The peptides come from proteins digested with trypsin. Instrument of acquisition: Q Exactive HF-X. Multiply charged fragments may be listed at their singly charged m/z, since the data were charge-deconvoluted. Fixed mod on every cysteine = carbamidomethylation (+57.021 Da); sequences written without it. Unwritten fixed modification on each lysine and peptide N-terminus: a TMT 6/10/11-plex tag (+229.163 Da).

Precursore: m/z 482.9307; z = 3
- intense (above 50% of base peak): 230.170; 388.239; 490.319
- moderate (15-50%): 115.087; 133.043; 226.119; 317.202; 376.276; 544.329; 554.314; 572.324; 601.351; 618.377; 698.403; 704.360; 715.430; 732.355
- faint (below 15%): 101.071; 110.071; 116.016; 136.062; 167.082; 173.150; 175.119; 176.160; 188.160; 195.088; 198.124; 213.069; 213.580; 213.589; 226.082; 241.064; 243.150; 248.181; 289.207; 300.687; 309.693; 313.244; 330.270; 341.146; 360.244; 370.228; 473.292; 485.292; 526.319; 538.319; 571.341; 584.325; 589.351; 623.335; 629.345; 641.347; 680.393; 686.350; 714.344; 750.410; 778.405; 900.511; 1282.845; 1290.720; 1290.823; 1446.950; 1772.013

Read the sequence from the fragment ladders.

Precursor m/z 482.9307 at 3+ works out to 1445.770 Da neutral mass.

y series, C-terminal residue first, counted from water plus a proton (19.018):
y1 376.276: +357.258 = K(+229.16)
y2 490.319: +114.043 = N
y3 618.377: +128.058 = Q
y4 715.430: +97.053 = P
The last y ion falls 731.35 short of MH+, which corresponds to residues left unassigned

b-ion ladder, read starting at the N-terminus, from a single proton (1.007):
b1 317.202: +316.195 = S with the terminal +229.16
b2 388.239: +71.037 = A
b3 485.292: +97.053 = P
b4 572.324: +87.032 = S
b5 732.355: +160.031 = C(+57.02)

Answer: the peptide is SAPSCPQNK, with calculated mass 1445.770 Da.

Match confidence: 0.99
Marked peaks: 101.071 = immonium Q; 133.043 = immonium C(cam); 198.124 = int PQ-CO; 226.119 = int PQ; 230.170 = cleaved tag; 289.207 = a1; 309.693 = y3++; 317.202 = b1; 360.244 = a2; 370.228 = b2-H2O; 376.276 = y1; 388.239 = b2; 473.292 = y2-NH3; 485.292 = b3; 490.319 = y2; 544.329 = a4; 554.314 = b4-H2O; 572.324 = b4; 601.351 = y3-NH3; 618.377 = y3; 698.403 = y4-NH3; 704.360 = a5; 714.344 = b5-H2O; 715.430 = y4; 732.355 = b5